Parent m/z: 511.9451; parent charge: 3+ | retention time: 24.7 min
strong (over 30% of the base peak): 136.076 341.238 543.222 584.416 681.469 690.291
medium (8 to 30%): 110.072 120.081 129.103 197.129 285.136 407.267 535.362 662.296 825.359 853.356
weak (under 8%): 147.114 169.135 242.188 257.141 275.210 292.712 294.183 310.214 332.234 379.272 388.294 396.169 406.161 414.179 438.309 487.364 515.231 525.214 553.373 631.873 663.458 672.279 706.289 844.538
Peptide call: HFEEFYPPVIKK
Confidence: very strong
Modifications: none
Explained intensity: 96%
Cleavages seen: 10 of 11
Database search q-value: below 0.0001
From protein: Dissimilatory-type sulfite reductase subunit beta (dsrB, A0A4P6HUH6)
Protein positions: 25-36
Order not fixed by the main ion series: H1-F2
Peak assignments:
136.076  imm Y
681.469  y6
690.291  b5
584.416  y5
341.238  y6++
543.222  b4
120.081  imm F
853.356  b6
662.296  a5
285.136  b2
129.103  y1-H2O
535.362  internal PPVIK
110.072  imm H
407.267  internal PPVI
825.359  a6
197.129  internal PV
275.210  y2
388.294  y3
414.179  b3
257.141  a2
242.188  internal IK
294.183  internal PPV
292.712  y5++
396.169  b3-H2O
147.114  y1
310.214  internal PVI
438.309  internal PVIK
487.364  y4
406.161  internal FEE
672.279  b5-H2O
844.538  y7
515.231  b8-H2O++
169.135  internal PV-CO
525.214  b4-H2O

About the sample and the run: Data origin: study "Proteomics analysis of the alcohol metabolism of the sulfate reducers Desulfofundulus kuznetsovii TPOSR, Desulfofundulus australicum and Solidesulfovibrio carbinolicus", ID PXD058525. Conditions of this sample: material: cells; genotype: wild type; treatment: electron donor: methanol; dose: 20 mM; medium: sulfate basal medium with cobalt and vitamin B12; time: mid-exponential phase. The digesting enzyme was trypsin. Peptides were fragmented with HCD and the spectra were recorded on Orbitrap Exploris 480.